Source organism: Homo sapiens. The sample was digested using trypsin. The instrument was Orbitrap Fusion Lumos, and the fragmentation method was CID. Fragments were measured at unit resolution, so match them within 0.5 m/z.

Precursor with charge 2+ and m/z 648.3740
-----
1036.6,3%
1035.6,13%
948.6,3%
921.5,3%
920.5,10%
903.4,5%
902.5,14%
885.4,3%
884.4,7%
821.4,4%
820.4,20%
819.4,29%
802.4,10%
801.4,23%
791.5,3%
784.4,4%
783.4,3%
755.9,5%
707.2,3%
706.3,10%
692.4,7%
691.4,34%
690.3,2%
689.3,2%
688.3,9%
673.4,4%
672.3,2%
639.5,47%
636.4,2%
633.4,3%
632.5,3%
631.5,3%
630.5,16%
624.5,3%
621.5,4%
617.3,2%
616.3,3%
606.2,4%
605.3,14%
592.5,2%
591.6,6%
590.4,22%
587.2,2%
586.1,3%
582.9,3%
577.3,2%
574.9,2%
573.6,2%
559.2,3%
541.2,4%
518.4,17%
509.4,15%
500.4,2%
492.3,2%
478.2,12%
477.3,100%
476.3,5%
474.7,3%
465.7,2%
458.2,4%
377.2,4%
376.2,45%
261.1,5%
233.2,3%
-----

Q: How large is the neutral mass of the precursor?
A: Using (m/z − 1.00728) × 2, the mass is 1294.733 Da.

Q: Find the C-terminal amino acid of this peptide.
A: Lysine, i.e. K.

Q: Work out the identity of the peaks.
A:
- y1 +K(tmt), 376.2
- y2 +T, 477.3
- y3 +L, 590.4
- y4 +T, 691.4
- y6 +QE, 948.6
- y6 2+, 474.7
- y7 +S, 1035.6
- y7 2+, 518.4
- b2 +IF, 261.1
- b4 +SQ, 476.3
- b5 +E, 605.3
- b6 +T, 706.3
- b7 +L, 819.4
- b8 +T, 920.5
- y4-H2O, 673.4
- y7-H2O 2+, 509.4
- b4-H2O, 458.2
- b6-H2O, 688.3
- b7-H2O, 801.4
- b8-H2O, 902.5
- a2, 233.2
- a5, 577.3
- a7, 791.5
- precursor-H2O 2+, 639.5
- y1 isotope, 377.2
- y2 isotope, 478.2
- y3 isotope, 591.6
- b5 isotope, 606.2
- y4 isotope, 692.4
- b6 isotope, 707.2
- b8 isotope, 921.5
- y7 isotope, 1036.6

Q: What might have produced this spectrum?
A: {"IFSQETLTK(tmt)": 0.99}

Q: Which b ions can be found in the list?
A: b2, b4, b5, b6, b7 and b8.